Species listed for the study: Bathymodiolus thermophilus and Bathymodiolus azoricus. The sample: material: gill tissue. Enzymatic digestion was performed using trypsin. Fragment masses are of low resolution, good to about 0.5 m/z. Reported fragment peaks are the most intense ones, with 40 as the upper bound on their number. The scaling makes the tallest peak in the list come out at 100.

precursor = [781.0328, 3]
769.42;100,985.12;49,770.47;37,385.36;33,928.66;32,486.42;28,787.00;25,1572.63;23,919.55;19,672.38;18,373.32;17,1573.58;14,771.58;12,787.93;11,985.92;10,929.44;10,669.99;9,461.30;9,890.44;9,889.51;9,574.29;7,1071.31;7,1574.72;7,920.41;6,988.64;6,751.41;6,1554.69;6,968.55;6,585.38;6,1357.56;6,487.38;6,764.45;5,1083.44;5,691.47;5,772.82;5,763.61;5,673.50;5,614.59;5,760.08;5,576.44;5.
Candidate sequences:
#1 TVDFIDNYDGSESEPSVLPTR (secure)
Modified residues: none | Elemental formula: C101H153N25O39 | Share of listed intensity explained: 79% | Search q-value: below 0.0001 | Neutral mass: 2340.077 Da | Residues whose order the peaks leave open: T1-V2, D3-I5, N7-D9, G10-S11, E12-E14, P19-R21
Fragment assignments: y7+ = 769.42, b18++ = 985.12, y7+ iso1 = 770.47, y7++ = 385.36, b17++ = 928.66, y4+ = 486.42, b14++ = 787.00, b14+ = 1572.63, b17-H2O++ = 919.55, y6+ = 672.38, y3+ = 373.32, b14+ iso1 = 1573.58, b12-H2O++ = 669.99, y19++ = 1071.31, y7-H2O+ = 751.41, b14-H2O+ = 1554.69, y5+ = 585.38, y4+ iso1 = 487.38, b9+ = 1083.44, b6+ = 691.47, y6+ iso1 = 673.50, b11++ = 614.59, y14-H2O++ = 760.08, b5+ = 576.44